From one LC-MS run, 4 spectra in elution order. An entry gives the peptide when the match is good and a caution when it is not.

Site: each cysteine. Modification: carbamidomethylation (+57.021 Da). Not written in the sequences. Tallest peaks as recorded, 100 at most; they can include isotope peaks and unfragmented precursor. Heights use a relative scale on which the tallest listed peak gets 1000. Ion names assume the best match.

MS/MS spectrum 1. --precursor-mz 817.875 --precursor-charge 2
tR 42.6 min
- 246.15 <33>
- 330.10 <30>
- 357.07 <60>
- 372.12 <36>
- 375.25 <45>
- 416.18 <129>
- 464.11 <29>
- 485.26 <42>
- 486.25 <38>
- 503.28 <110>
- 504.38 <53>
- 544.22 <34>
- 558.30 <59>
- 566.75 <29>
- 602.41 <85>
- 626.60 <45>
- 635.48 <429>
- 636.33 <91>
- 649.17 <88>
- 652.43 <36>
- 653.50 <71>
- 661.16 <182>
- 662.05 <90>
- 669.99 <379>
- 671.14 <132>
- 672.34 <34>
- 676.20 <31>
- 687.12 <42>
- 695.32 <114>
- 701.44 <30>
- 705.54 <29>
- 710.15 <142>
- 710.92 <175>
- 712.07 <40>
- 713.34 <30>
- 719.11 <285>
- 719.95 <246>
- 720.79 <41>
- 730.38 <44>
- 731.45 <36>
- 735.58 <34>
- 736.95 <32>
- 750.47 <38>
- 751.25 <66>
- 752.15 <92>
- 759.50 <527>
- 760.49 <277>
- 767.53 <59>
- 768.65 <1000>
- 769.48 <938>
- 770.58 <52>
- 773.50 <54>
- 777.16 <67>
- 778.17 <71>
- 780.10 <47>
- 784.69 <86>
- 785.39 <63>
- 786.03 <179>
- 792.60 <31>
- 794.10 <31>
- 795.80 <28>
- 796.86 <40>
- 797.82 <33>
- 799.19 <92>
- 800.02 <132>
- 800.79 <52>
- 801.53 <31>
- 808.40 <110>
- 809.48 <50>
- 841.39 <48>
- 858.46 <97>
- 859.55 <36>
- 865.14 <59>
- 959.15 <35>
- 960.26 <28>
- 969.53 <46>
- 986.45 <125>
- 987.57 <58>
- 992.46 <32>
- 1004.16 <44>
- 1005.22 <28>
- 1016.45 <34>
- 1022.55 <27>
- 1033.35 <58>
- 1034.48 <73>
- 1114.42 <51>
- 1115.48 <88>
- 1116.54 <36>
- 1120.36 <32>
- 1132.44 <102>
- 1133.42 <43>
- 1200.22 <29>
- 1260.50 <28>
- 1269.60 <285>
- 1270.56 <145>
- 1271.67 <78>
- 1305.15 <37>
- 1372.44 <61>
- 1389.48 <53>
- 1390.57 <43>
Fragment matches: 246.15 y2+, 375.25 y3+, 503.28 y4+, 558.30 y9++, 602.41 y5+, 635.48 y11++, 649.17 b6+, 669.99 y12-H3PO4++, 713.34 y6-NH3+, 719.11 y12++, 730.38 y6+, 768.65 p-H3PO4++, 777.16 b7+, 841.39 y7-NH3+, 858.46 y7+, 859.55 y7+ isotope, 969.53 y8-NH3+, 986.45 y8+, 987.57 y8+ isotope, 1033.35 b9+, 1034.48 b10-H3PO4+, 1114.42 b10-H2O+, 1115.48 y9+, 1116.54 y9+ isotope, 1132.44 b10+, 1133.42 b10+ isotope, 1260.50 b11+, 1269.60 y11+, 1270.56 y11+ isotope, 1372.44 b12-NH3+, 1389.48 b12+
Leading candidate: TPS(ph)PGEQQQVQEVK - 98%
Bond coverage: 10 of 13

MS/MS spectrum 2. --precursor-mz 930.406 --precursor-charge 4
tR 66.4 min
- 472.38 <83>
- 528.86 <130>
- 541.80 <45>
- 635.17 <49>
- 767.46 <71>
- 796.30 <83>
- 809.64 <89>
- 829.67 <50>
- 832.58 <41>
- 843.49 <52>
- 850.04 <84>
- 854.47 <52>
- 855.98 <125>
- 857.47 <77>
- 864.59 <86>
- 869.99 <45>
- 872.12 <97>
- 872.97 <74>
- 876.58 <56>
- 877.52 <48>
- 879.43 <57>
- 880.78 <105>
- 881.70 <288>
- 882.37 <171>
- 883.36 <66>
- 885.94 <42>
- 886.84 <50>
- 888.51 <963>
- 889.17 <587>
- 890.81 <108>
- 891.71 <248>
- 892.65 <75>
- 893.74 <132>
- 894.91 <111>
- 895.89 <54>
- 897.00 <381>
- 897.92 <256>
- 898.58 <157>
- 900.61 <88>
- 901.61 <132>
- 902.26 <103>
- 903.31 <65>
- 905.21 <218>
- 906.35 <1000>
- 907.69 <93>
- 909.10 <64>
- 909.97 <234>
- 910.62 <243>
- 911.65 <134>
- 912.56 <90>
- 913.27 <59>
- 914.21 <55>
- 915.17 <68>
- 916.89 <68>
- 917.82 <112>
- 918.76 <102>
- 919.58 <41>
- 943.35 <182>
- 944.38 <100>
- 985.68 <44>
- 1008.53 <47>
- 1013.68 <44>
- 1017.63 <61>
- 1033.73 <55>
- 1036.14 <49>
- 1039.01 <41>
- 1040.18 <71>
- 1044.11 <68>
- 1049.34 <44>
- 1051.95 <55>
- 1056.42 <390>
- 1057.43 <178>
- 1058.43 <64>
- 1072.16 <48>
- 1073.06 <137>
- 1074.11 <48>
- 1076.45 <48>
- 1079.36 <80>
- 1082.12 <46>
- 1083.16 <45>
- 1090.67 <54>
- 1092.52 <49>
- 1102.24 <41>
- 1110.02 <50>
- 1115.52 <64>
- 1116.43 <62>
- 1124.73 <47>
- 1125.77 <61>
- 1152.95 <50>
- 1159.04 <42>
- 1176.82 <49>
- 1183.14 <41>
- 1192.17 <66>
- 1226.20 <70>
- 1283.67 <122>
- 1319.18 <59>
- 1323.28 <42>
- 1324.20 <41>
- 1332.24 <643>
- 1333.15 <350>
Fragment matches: 472.38 b8++, 528.86 b9++, 796.30 b7+, 888.51 y22+++, 906.35 p-H3PO4++++, 943.35 b8+, 944.38 b8+ isotope, 1017.63 y16++, 1056.42 b9+, 1057.43 b9+ isotope, 1283.67 y21++, 1332.24 y22++
Leading candidate: LHESEEAFIPDDSSQYRT(ph)PS(ph)PGEQQQVQEVK - 25%; LHESEEAFIPDDS(ph)SQYRTPS(ph)PGEQQQVQEVK - 25%; LHESEEAFIPDDSS(ph)QYRTPS(ph)PGEQQQVQEVK - 20%; LHESEEAFIPDDS(ph)S(ph)QYRTPSPGEQQQVQEVK - 5%; something unlisted - 25%
Same sequence; the site is what is uncertain.

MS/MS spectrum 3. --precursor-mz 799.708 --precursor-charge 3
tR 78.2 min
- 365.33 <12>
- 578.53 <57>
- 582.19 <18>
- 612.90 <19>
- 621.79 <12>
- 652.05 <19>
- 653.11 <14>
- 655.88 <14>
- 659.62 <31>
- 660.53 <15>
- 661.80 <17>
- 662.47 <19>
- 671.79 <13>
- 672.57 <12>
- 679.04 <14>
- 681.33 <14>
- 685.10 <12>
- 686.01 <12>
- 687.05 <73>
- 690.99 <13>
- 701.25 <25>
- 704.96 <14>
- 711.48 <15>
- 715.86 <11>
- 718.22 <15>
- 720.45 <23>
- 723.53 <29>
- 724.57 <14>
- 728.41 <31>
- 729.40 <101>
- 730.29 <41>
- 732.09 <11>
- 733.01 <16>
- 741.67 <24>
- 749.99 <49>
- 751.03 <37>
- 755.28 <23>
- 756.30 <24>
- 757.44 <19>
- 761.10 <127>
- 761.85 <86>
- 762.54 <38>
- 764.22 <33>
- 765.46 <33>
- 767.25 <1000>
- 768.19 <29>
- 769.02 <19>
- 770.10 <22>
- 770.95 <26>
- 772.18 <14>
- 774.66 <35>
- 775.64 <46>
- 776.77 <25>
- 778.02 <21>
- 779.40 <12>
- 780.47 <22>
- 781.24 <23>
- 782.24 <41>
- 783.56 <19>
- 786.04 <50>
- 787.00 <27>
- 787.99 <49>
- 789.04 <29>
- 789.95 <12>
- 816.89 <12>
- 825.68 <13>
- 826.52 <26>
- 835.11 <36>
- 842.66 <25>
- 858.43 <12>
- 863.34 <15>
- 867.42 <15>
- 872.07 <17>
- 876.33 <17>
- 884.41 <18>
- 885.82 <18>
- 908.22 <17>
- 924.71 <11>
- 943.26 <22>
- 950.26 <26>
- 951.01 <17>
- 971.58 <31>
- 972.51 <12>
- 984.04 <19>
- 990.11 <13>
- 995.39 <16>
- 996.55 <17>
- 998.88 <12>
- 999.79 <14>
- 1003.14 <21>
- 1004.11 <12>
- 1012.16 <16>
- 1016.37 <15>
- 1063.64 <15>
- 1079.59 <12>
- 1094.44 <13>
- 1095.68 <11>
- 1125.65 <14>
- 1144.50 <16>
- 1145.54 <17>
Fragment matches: 578.53 y11++, 729.40 y7+, 730.29 y7+ isotope, 767.25 p-H3PO4+++, 786.04 b14-H3PO4++, 842.66 y8+, 971.58 y9+, 972.51 y9+ isotope
Leading candidate: AEHICTYSLS(ph)PSELPVASVEK - 85%; something unlisted - 15%
Bond coverage: 4 of 20

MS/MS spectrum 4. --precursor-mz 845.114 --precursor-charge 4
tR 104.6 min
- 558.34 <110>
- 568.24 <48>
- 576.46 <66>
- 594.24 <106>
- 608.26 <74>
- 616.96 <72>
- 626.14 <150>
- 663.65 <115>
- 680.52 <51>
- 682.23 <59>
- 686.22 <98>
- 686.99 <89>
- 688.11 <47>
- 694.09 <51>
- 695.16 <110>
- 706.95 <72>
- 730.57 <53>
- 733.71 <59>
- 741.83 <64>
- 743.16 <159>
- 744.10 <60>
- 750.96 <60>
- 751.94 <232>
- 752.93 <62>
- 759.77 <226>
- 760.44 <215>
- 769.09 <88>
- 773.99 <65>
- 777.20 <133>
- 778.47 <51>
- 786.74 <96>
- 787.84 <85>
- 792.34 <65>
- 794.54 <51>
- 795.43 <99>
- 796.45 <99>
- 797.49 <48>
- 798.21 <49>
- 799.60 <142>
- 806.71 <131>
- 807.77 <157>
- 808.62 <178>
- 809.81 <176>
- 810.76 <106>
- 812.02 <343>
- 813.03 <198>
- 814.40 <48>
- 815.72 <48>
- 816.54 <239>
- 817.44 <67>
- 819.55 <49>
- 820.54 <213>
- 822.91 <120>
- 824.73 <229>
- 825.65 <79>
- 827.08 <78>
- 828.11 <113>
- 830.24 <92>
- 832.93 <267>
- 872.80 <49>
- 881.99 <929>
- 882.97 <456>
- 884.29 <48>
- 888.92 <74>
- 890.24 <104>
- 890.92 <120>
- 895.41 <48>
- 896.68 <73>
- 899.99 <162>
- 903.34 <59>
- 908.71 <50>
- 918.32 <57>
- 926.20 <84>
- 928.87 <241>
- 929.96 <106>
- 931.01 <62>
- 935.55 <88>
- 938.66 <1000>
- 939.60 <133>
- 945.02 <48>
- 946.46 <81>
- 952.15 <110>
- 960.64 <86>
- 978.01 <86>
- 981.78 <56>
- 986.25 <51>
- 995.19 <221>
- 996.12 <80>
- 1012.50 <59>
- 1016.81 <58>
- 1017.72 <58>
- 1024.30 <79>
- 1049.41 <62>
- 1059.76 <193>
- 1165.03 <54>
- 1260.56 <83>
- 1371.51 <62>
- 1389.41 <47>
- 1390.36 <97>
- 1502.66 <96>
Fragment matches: 594.24 b5+, 626.14 y16+++, 759.77 b14-H3PO4++ or y13++, 760.44 y7+, 808.62 b14++, 824.73 y14++, 881.99 y15++, 899.99 y23+++, 938.66 y16++, 946.46 y9+, 978.01 y25+++, 995.19 y17++ or b17-H2O++, 1049.41 b10-H3PO4+, 1059.76 y18++, 1260.56 b11+ or b22-H3PO4++, 1389.41 b12+, 1502.66 b13+
Leading candidate: ESETFSDSS(ph)PIEIIDEFPT(ph)FVSAKDDSPK - 25%; ESETFSDSS(ph)PIEIIDEFPTFVSAKDDS(ph)PK - 25%; ESETFSDSS(ph)PIEIIDEFPTFVS(ph)AKDDSPK - 10%; ESETFSDS(ph)SPIEIIDEFPT(ph)FVSAKDDSPK - 10%; something unlisted - 30%
Same sequence; the site is what is uncertain.

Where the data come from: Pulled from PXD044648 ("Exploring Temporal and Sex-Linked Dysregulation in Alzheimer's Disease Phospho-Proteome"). The sample analysed here came from Mus musculus. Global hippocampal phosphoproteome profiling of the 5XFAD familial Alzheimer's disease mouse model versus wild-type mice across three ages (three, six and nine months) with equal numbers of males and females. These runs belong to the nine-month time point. Recorded for this sample: material: hippocampus; time: 9 months of age; extract: TiO2-enriched phosphopeptides. Protein digestion was performed with trypsin. MS/MS on LTQ Orbitrap Elite, fragmentation by CID. Fragment m/z values are accurate only to about 0.5.